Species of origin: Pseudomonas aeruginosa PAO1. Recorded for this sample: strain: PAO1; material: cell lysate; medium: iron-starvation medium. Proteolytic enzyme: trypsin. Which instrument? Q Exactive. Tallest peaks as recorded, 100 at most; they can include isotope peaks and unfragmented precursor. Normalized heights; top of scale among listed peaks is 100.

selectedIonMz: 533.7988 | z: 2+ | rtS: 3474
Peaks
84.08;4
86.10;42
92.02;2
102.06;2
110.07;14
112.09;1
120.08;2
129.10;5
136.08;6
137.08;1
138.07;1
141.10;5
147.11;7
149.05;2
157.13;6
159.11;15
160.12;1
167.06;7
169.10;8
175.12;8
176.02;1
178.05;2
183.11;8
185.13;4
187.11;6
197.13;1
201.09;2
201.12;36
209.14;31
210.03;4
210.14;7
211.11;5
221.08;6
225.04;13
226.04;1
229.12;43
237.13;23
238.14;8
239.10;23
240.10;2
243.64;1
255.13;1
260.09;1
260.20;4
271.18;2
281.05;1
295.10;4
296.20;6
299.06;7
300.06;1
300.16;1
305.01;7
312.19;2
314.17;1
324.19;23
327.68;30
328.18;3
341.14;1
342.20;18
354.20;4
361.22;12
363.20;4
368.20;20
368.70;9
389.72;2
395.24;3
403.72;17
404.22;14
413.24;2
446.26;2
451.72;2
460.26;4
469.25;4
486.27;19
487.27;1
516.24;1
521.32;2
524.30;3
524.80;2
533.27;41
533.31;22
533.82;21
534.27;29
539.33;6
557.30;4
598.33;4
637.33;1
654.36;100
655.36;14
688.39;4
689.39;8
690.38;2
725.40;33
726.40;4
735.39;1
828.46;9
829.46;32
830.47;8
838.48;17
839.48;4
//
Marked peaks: 486.27 (y4), 557.30 (y5), 654.36 (y6), 327.68 (y6(2+)), 725.40 (y7), 363.20 (y7(2+)), 838.48 (y8), 229.12 (b2), 342.20 (b3), 413.24 (b4), 469.25 (y4-17), 637.33 (y6-17), 211.11 (b2-18), 324.19 (b3-18), 102.06 (a1), 201.12 (a2), 141.10 (AP-28 internal), 157.13 (IA-28 internal), 169.10 (AP internal), 185.13 (IA internal), 197.13 (PV internal), 86.10 (imm. L/I), 112.09 (imm. R-17), 328.18 (y6(2+) iso1), 487.27 (y4 iso1), 655.36 (y6 iso1), 726.40 (y7 iso1), 839.48 (y8 iso1)
Match: EVIAPAPVRD (prob. 99%)
Modified residues: none
Chemical formula: C47H79N13O15
Monoisotopic mass: 1065.5819 Da
Explained intensity: 45%
Protein: DNA translocase FtsK (ftsK, Q9I0M3)
Precursor neutral mass: 1065.583 Da
Order not fixed by the main ion series: E1-V2, P7-D10